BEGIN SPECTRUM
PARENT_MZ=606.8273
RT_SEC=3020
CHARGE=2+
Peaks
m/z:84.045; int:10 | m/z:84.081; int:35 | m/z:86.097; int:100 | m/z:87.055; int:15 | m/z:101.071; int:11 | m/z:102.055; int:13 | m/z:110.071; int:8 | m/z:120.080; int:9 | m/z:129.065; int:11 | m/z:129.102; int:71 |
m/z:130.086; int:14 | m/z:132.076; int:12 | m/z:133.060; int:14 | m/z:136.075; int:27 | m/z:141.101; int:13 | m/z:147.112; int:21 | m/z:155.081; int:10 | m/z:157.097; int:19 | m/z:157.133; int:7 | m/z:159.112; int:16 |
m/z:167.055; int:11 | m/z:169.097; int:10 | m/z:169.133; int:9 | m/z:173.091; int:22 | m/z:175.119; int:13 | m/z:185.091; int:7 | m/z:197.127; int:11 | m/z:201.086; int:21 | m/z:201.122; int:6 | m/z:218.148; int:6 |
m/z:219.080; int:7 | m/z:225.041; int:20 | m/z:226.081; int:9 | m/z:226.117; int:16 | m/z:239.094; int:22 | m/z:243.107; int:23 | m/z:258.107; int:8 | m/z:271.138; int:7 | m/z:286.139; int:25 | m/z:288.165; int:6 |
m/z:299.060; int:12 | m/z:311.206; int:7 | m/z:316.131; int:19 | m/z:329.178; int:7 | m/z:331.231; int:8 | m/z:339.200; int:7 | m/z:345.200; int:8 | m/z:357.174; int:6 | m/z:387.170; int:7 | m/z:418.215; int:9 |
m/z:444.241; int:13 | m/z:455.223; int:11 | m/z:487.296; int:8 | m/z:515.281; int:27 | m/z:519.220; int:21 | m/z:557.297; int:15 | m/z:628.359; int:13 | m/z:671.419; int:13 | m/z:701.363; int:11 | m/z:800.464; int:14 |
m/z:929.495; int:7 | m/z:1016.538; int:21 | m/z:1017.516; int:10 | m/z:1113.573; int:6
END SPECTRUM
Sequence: VPSEEALAQLR
Est. probability: 99%
Modified residues: none
Chemical formula: C52H89N15O18
Error: -9.0 ppm
Explained intensity: 26%
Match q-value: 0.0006
Organism: Nitrospira moscoviensis
Interpreted peaks: {"immonium L/I": 86.097, "y9": 1016.538, "y10^2": 557.297, "y7": 800.464, "y6": 671.419, "immonium E": 102.055, "y1": 175.119, "b2": 197.127, "immonium Q": 101.071, "immonium E-H2O": 84.045, "a2": 169.133, "y4": 487.296, "y8": 929.495, "y10": 1113.573}

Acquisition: Biological source: Nitrospira moscoviensis. Deep discovery proteomics of the nitrite-oxidizing bacterium Nitrospira moscoviensis grown on nitrite in a membrane bioreactor, to confirm expression of a genome-scale metabolic model. A soluble/whole-cell protein digest was split into 8 high pH reversed-phase fractions, and a membrane protein fraction was digested with five protease schemes; each was injected in duplicate. Recorded for this sample: run type: fraction series; strain: M-1; genome: NZ_CP011801.1; material: cells; medium: NOB mineral salts medium with nitrite; setting: membrane bioreactor, steady state; extract: soluble protein fraction, high pH reversed-phase fractionated; fraction: high pH fraction 3. Protein digestion was performed with trypsin. Mass spectrometer: Q Exactive.